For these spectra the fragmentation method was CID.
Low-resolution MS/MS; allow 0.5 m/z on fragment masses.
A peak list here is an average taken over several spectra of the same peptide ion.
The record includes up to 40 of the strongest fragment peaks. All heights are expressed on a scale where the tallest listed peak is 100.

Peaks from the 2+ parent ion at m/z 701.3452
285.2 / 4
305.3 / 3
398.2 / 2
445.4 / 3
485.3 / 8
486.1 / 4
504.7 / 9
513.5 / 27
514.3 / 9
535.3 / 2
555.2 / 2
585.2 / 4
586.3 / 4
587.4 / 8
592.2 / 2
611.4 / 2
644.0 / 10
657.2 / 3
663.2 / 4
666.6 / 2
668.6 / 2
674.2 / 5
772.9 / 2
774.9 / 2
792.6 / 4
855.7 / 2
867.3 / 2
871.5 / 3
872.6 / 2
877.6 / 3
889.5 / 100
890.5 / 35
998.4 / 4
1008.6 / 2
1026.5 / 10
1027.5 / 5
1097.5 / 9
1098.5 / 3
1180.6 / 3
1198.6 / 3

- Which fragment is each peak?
  889.5  y8
890.5  y8 M+1
513.5  b4
1026.5  y9
644.0  y11^2
1097.5  b9
504.7  y9-H2O^2
485.3  a4
587.4  y10^2
1027.5  y9 M+1
792.6  y7
998.4  b8
1098.5  b9 M+1
1180.6  b10-H2O
1198.6  b10
305.3  y3
445.4  y8^2
871.5  y8-H2O
592.2  b5-H2O
1008.6  y9-H2O
867.3  b7
535.3  y5

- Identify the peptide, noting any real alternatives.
    DLFHPEQMVTGK (confidence 99%)

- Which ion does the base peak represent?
  That peak, m/z 889.5, is y8: the last 8 residues (PEQMVTGK), charge 1+.

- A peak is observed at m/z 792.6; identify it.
  Peak at m/z 792.6, assigned y7: the last 7 residues (EQMVTGK), charge 1+.

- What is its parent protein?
  Tubulin alpha-1 chain (nda2, P04688), residues 89 to 100.

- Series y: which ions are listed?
  y3, y5, y7, y8, y9, y10 and y11.